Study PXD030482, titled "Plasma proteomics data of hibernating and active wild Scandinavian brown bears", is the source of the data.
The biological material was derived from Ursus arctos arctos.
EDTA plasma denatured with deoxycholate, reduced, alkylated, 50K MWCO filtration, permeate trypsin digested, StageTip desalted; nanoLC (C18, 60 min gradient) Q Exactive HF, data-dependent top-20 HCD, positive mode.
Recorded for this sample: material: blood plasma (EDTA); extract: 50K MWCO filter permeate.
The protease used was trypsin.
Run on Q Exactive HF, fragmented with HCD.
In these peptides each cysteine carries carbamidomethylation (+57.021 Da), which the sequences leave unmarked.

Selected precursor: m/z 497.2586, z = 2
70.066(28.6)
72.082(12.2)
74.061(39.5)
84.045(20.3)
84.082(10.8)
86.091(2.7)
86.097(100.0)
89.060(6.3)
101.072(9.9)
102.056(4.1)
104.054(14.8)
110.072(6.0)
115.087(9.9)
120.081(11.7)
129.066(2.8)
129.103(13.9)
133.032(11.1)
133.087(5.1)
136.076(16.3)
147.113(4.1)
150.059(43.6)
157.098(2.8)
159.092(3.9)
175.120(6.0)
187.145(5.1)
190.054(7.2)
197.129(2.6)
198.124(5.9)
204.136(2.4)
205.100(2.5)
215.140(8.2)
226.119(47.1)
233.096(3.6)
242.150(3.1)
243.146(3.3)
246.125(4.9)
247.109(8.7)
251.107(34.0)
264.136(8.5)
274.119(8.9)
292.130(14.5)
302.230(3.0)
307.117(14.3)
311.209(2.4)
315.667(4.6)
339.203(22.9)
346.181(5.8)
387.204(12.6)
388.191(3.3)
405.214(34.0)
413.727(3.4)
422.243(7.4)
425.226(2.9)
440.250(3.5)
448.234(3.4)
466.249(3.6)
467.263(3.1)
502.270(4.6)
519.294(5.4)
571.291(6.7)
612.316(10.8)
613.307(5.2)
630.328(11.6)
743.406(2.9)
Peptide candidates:
1. QYLPQLTM - 99%
PTMs: none
Chemical formula: C45H72N10O13S
Precursor error: +2.6 ppm
Share of listed intensity explained: 73%
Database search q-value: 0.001
Cleavage: one end was not made by the enzyme
Order taken from the database: Q1-Y2
Annotated peaks:
P immonium 70.066
T immonium 74.061
Q-NH3 immonium 84.045
L/I immonium 86.097
a1 101.072
M immonium 104.054
Y immonium 136.076
y1 150.059
int LT-CO 187.145
int LT-H2O 197.129
int PQ-CO 198.124
int LT 215.140
int PQ 226.119
y2-H2O 233.096
int QL 242.150
y2 251.107
a2 264.136
b2-H2O 274.119
b2 292.130
int LPQ 339.203
y3-H2O 346.181
b3-H2O 387.204
b3-NH3 388.191
b3 405.214
int PQLT 440.250
b4 502.270
y5-H2O 571.291
b5-H2O 612.316
b5-NH3 613.307
b5 630.328
b6 743.406